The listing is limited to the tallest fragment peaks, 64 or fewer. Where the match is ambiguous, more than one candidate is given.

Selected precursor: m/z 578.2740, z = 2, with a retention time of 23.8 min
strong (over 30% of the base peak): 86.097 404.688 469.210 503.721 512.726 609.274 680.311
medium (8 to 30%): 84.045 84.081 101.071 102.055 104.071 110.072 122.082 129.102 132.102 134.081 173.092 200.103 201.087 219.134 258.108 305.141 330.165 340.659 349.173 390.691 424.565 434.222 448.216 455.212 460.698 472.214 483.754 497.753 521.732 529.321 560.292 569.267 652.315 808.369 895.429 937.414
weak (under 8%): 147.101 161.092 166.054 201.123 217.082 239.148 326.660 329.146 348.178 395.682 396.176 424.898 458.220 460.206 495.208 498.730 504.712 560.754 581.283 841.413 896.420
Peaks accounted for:
b(8)(2+)	469.210
b(7)(2+)	404.688
b(9)(2+)	512.726
b(6)	680.311
b(5)	609.274
imm. L/I	86.097
b(9)-H2O(2+)	503.721
parent-H2O(2+)	569.267
b(7)	808.369
y(2)	219.134
b(2)	201.087
y(1)	132.102
imm. H	110.072
b(8)	937.414
imm. Q	101.071
b(6)(2+)	340.659
a(2)	173.092
imm. E-H2O	84.045
b(8)-NH3(2+)	460.698
b(4)	472.214
imm. E	102.055
y(3)-H2O	330.165
int(AQ)	200.103
b(5)(2+)	305.141
int(QE)	258.108
a(6)	652.315
int(ES)	217.082
y(4)-H2O	458.220
y(3)	348.178
int(AQE)	329.146
b(7)-H2O(2+)	395.682
b(8)-H2O(2+)	460.206
a(5)	581.283
b(7)-NH3(2+)	396.176
y(2)-H2O	201.123
Candidate peptides: {"AERDHAQESL": "99%"}
Chemical formula: C46H74N16O19 | Precursor error: +1.6 ppm | Explained intensity: 69% | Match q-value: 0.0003 | Protein match: DNA-dependent metalloprotease SPRTN (SPRTN, Q9H040) | Measured neutral mass: 1154.533 Da

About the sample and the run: The material is from Homo sapiens. Recorded for this sample: strain: HMy2.C1R transfected with HLA-B*40:02; material: B lymphoblastoid cells; extract: HLA class I-bound peptides (W6/32 immunoaffinity, acid elution). No protease was added before measurement. The fragmentation method was HCD, and the measurements were made on Q Exactive.